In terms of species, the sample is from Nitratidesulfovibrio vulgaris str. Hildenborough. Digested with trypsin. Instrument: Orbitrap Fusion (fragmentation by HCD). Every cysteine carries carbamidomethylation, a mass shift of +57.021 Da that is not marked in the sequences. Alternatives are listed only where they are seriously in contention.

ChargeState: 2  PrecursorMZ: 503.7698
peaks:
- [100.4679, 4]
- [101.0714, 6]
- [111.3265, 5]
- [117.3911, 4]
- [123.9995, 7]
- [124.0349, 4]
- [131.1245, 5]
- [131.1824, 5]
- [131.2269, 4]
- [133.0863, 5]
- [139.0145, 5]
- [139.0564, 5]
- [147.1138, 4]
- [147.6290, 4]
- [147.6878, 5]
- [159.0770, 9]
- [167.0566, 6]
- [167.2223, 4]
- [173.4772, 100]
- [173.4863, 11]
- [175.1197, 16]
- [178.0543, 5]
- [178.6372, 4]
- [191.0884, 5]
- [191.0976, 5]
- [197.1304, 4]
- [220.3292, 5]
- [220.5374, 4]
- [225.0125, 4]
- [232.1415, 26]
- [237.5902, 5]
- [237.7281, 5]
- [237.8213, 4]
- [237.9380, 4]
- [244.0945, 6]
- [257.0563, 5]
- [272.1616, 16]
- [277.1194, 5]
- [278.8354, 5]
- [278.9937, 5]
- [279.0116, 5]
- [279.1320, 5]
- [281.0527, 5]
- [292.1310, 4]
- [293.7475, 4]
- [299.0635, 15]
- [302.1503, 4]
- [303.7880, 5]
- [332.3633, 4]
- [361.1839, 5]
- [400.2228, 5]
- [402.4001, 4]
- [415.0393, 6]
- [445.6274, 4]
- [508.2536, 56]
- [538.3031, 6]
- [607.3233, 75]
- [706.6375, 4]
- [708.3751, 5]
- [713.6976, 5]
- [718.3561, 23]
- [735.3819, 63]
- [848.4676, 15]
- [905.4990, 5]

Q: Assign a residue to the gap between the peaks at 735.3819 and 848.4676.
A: Spacing 113.0857 -> leucine or isoleucine (L/I), residue mass 113.0841.

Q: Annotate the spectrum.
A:
y(1) +R	175.1197
y(2) +G	232.1415
y(3) +E	361.1839
y(4) +F	508.2536
y(5) +V	607.3233
y(6) +Q	735.3819
y(7) +L	848.4676
b(2) +TG	159.0770
b(3) +L	272.1616
b(4) +Q	400.2228
y(6)-NH3	718.3561
int. FE	277.1194
Imm-Q	101.0714

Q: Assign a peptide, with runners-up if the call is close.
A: TGLQVFEGR [very strong]